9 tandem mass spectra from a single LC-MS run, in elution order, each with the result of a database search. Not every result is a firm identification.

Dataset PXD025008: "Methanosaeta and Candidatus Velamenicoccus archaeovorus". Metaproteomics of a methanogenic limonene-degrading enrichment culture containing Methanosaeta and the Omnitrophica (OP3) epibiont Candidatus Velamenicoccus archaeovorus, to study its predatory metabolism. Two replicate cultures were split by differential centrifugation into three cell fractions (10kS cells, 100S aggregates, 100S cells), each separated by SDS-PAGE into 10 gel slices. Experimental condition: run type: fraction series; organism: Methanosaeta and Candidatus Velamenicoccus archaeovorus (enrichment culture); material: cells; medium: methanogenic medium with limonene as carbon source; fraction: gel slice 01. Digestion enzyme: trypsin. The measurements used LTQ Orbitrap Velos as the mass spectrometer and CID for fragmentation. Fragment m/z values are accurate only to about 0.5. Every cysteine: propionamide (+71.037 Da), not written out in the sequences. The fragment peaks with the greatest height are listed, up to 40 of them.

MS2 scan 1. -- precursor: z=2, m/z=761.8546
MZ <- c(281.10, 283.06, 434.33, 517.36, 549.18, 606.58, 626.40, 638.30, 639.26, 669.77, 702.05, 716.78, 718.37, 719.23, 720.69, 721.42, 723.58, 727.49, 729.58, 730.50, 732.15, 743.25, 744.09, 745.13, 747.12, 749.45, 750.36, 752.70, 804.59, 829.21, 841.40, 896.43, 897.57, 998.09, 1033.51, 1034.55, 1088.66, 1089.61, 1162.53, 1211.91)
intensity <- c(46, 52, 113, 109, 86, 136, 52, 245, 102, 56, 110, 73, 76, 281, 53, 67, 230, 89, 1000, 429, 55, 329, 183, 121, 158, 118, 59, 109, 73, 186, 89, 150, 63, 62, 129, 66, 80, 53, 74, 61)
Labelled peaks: 434.33 y4; 549.18 y5; 749.45 y7; 896.43 y8; 1033.51 y9; 517.36 y9²⁺; 1162.53 y10; 638.30 y11²⁺; 626.40 b5; 1088.66 b9; 752.70 parent-H2O²⁺; 750.36 y7 M+1; 897.57 y8 M+1; 1034.55 y9 M+1; 1089.61 b9 M+1
Sequences that fit: {"FVLEHM(+15.99)AEDASTR selected as M+1": "99%"}

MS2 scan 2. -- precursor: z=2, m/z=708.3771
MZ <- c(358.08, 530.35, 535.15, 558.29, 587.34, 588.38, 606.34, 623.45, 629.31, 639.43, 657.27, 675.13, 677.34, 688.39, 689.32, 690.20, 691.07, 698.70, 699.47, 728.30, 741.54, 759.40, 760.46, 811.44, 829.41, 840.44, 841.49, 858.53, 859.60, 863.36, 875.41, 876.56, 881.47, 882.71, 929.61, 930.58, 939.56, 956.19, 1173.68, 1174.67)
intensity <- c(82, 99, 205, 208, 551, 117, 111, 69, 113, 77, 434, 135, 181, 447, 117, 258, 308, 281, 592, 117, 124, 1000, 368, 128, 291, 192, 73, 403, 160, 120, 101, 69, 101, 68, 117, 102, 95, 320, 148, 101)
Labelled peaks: 530.35 y4; 587.34 y5; 688.39 y6; 759.40 y7; 858.53 y8; 929.61 y9; 1173.68 y11; 358.08 b3; 558.29 b5; 657.27 b6; 728.30 b7; 829.41 b8; 840.44 y8-H2O; 639.43 b6-H2O; 811.44 b8-H2O; 629.31 a6; 699.47 parent-H2O²⁺; 588.38 y5 M+1; 689.32 y6 M+1; 760.46 y7 M+1; 859.60 y8 M+1; 1174.67 y11 M+1
Sequences that fit: {"LEDEAVATGEIIR": "90%"}

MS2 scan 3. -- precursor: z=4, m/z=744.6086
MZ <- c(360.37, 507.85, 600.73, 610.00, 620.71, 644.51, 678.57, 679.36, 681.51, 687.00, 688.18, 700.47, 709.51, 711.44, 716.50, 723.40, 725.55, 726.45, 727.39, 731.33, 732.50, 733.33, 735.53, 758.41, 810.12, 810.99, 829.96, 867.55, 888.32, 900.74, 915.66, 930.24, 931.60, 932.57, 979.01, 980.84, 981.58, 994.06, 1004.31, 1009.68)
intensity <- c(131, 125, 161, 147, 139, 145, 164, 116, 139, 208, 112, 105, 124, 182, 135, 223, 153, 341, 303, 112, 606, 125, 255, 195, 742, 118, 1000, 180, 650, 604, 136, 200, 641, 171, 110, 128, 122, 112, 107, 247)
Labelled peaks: 810.12 y16²⁺; 888.32 y18²⁺; 931.60 y19²⁺; 980.84 y20²⁺; 507.85 b9²⁺
Sequences that fit: {"QDKDIEADVVSGVPDSGVGHAIGYAMESK selected as M+1": "90%"}

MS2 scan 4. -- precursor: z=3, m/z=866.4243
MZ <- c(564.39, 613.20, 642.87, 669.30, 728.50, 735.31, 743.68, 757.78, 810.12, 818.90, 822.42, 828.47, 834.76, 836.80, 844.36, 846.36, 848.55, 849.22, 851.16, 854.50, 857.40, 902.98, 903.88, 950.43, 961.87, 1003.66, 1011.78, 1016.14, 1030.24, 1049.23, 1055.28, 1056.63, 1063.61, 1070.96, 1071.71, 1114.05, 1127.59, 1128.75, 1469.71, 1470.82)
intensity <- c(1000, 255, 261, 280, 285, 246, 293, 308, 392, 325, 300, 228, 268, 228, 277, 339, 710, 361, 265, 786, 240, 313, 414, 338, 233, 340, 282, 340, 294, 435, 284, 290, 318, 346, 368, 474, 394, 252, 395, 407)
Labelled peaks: 1030.24 y10; 1127.59 y11; 564.39 y11²⁺; 728.50 y14²⁺; 810.12 y15²⁺; 902.98 y16²⁺; 1469.71 b12; 735.31 b12²⁺; 1128.75 y11 M+1; 1470.82 b12 M+1
Sequences that fit: {"YNITNSVWYTLNPPPSSVTTDAR selected as M+1": "45%", "YNITN(+0.98)SVWYTLNPPPSSVTTDAR": "10%", "YN(+0.98)ITNSVWYTLNPPPSSVTTDAR": "10%", "something else": "35%"}

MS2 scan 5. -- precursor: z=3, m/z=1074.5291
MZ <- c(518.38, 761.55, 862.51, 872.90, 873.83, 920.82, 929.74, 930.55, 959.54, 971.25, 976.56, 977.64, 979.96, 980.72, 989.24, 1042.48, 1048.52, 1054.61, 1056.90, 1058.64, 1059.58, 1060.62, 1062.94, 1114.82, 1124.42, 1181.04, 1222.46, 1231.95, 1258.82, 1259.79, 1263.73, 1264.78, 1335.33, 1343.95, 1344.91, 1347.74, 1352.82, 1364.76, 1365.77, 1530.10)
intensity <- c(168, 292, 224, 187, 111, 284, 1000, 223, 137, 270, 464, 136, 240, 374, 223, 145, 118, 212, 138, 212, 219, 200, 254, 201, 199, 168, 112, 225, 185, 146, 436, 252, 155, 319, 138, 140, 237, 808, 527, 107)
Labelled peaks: 518.38 y5; 761.55 y8; 862.51 y9; 976.56 y10; 1263.73 y12; 1364.76 y13; 1058.64 b10; 1258.82 b12; 872.90 b17²⁺; 929.74 b18²⁺; 979.96 b19²⁺; 1181.04 b22²⁺; 1352.82 b26²⁺; 959.54 y10-NH3; 1059.58 y11-H2O; 1347.74 y13-NH3; 971.25 b19-H2O²⁺; 1114.82 b21-H2O²⁺; 1343.95 b26-H2O²⁺; 977.64 y10 M+1; 1264.78 y12 M+1; 1365.77 y13 M+1
Sequences that fit: {"VTRPN(+0.98)GGDLFTVGDAENITWTNTGSVGNSLK": "70%", "something else": "30%"}

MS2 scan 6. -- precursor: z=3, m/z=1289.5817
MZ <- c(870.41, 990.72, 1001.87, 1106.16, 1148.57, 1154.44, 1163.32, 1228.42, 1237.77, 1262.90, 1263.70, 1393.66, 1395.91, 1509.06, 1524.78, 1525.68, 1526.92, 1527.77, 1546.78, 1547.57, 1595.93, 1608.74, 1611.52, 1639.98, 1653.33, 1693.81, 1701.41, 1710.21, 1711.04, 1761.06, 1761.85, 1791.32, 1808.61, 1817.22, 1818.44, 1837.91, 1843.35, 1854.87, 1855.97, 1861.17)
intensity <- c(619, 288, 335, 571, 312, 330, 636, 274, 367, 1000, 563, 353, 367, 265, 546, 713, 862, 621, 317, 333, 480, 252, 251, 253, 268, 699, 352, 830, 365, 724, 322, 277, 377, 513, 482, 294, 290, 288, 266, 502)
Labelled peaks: 1148.57 y10; 1262.90 y11; 1393.66 y12; 1524.78 y13; 1546.78 y27²⁺; 1611.52 y28²⁺; 1526.92 b13; 1237.77 b22²⁺; 1761.06 b31²⁺; 1861.17 b33²⁺; 1837.91 b16-H2O; 1710.21 b30²⁺ or y30-H2O²⁺; 1527.77 b13 M+1
Sequences that fit: {"DVSENTEYDKMTIQ(+0.98)TVTADSIMMNNEDNDITLSK": "30%", "DVSENTEYDKMTIQTVTADSIMMNNEDNDITLSK selected as M+1": "30%", "DVSEN(+0.98)TEYDKMTIQTVTADSIMMNNEDNDITLSK": "5%", "DVSENTEYDKMTIQTVTADSIMMN(+0.98)NEDNDITLSK": "5%", "something else": "30%"}

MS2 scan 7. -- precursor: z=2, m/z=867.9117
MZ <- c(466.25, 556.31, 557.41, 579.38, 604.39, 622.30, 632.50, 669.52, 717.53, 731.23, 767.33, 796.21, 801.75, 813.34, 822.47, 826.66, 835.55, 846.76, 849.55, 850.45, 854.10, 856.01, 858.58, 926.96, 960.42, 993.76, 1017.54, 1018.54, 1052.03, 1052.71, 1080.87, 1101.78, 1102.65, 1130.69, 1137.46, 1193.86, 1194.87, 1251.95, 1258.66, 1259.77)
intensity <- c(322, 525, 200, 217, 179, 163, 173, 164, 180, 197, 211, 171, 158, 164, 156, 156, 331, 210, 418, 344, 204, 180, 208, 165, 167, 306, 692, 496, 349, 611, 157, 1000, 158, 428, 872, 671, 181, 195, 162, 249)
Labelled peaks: 466.25 y4; 579.38 y5; 813.34 y7; 960.42 y8; 1017.54 y9; 1130.69 y10; 1258.66 y11; 604.39 b5; 717.53 b6; 858.58 parent-H2O²⁺; 1018.54 y9 M+1
Sequences that fit: {"WSAMQIGM(+15.99)SFIGAYR selected as M+1": "99%"}

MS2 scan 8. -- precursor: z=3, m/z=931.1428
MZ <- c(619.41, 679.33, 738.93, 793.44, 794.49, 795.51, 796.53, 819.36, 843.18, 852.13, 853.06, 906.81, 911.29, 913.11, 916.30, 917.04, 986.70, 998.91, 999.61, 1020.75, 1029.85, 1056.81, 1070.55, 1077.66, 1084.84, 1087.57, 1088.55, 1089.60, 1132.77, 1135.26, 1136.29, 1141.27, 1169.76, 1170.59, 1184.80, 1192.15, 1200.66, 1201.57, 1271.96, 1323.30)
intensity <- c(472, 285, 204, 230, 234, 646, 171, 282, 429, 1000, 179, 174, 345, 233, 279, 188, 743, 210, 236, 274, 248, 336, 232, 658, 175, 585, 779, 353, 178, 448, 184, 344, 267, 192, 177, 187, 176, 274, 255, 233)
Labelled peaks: 679.33 y7; 793.44 y8; 1087.57 y10; 1200.66 y11; 738.93 b13²⁺; 795.51 b14²⁺; 852.13 b15²⁺; 998.91 b17²⁺; 1084.84 b19²⁺; 1141.27 b20²⁺; 1169.76 b21²⁺; 1271.96 b23²⁺; 1070.55 y10-NH3
Sequences that fit: {"VETYRPIESTGQDLIFFNGLGGFTK selected as M+2": "65%", "VETYRPIESTGQDLIFFN(+0.98)GLGGFTK selected as M+1": "20%"}

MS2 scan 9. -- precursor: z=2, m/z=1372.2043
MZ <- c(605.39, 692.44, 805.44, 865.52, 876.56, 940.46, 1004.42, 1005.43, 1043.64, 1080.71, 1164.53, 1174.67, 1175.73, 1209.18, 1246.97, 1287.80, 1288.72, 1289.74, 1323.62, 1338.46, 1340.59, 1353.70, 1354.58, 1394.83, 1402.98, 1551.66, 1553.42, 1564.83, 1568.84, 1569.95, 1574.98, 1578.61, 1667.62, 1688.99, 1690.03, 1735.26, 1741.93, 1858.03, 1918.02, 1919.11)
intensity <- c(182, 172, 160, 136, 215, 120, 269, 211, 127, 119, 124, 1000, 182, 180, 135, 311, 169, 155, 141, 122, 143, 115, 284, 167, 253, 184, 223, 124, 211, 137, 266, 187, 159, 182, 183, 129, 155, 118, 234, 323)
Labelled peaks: 605.39 y5; 692.44 y6; 805.44 y7; 876.56 y8; 1174.67 y11; 1287.80 y12; 1402.98 y13; 1574.98 y15; 1688.99 y17; 1918.02 y20; 1340.59 b15; 1568.84 b17; 865.52 b9-NH3; 1323.62 b15-NH3; 1175.73 y11 M+1; 1288.72 y12 M+1; 1569.95 b17 M+1; 1690.03 y17 M+1; 1919.11 y20 M+1
Sequences that fit: {"DAINVIAQGGDGGTADIGLQALSGMLER selected as M+1": "65%", "DAIN(+0.98)VIAQGGDGGTADIGLQALSGMLER": "20%", "something else": "15%"}